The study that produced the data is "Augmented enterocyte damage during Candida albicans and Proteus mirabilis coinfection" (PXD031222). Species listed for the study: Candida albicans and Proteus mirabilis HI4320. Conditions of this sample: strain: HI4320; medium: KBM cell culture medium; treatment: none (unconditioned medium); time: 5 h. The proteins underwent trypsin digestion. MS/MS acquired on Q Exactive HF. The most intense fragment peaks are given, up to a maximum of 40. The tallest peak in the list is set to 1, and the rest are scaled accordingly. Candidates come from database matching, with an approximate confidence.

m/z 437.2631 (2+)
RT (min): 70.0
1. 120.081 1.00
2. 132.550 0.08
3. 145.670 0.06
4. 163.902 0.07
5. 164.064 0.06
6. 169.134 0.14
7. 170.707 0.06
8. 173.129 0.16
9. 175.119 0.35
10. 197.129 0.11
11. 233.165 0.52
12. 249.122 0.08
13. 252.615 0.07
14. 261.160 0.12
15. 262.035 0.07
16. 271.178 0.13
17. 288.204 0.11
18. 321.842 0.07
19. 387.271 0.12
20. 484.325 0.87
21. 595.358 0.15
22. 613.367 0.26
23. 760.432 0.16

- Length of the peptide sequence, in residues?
  7 amino acid residues.

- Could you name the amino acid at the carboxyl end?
  Residue: arginine (R).

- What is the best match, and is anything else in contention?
  LFEPVLR
Confidence in the match: 0.99

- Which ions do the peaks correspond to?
  immonium F at 120.081 | internal-PV-CO at 169.134 | y1 at 175.119 | internal-PV at 197.129 | a2 at 233.165 | b2 at 261.160 | y2-NH3 at 271.178 | y2 at 288.204 | y3 at 387.271 | y4 at 484.325 | y5-H2O at 595.358 | y5 at 613.367 | y6 at 760.432